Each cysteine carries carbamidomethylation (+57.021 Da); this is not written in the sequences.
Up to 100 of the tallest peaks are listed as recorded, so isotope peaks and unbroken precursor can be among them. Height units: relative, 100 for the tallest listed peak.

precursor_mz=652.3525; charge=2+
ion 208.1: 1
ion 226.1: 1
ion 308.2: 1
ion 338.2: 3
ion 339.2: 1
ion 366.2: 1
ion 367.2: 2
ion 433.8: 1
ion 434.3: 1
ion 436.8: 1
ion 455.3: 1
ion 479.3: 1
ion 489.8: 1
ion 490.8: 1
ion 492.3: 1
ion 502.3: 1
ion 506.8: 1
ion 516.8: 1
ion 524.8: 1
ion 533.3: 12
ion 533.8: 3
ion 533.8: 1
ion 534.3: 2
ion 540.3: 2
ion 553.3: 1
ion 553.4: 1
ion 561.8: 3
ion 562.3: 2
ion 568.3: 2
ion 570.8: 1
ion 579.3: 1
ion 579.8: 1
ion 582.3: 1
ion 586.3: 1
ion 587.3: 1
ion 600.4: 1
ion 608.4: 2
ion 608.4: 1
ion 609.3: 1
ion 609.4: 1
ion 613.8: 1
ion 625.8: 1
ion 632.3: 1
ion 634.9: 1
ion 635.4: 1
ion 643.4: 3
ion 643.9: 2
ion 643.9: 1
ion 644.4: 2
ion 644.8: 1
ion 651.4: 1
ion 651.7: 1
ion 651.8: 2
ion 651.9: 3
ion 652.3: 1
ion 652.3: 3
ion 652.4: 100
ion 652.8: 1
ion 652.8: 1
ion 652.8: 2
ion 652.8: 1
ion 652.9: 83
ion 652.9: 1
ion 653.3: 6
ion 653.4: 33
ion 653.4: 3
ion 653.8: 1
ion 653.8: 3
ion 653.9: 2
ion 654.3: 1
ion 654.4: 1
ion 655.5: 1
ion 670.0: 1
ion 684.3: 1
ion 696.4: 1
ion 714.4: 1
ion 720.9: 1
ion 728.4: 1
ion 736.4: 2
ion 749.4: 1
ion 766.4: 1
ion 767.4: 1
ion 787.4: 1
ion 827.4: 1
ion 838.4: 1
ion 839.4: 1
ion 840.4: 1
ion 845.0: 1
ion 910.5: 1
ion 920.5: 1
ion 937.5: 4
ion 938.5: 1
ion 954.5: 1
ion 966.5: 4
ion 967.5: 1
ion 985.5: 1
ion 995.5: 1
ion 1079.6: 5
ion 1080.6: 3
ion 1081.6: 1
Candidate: SHIETKAAVKGY (firm, 99%)
Modified residues: none | Formula: C58H94N16O18 | Theoretical neutral mass: 1302.6932 Da | Precursor mass error: -2.1 ppm | Share of listed intensity explained: 15% | Protein: Malate dehydrogenase, mitochondrial (MDH2, P40926) | Residues: 69-80 | Taxon: Homo sapiens | Neutral mass: 1302.690 Da | Stretches of unproven order: S1-H2, E4-T5
Annotation: 367.2 y3 +KGY; 608.4 y6 +AAV; 736.4 y7 +K; 966.5 y9 +ET; 1079.6 y10 +I; 338.2 b3 +SHI; 568.3 b5 +ET; 696.4 b6 +K; 767.4 b7 +A; 838.4 b8 +A; 937.5 b9 +V; 533.3 b10(2+) +K; 561.8 b11(2+) +G; 749.4 b7-H2O; 920.5 b9-NH3; 643.4 p-H2O(2+); 938.5 b9 isotope; 967.5 y9 isotope; 1080.6 y10 isotope

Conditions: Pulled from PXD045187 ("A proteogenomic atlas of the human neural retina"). The sample was sourced from Homo sapiens. Conditions of this sample: material: neural retina; clinical group: healthy (no visual impairment). Proteins were cut into peptides with chymotrypsin. Instrument used: timsTOF Pro 2. MS2 resolution: low (0.5 m/z tolerance).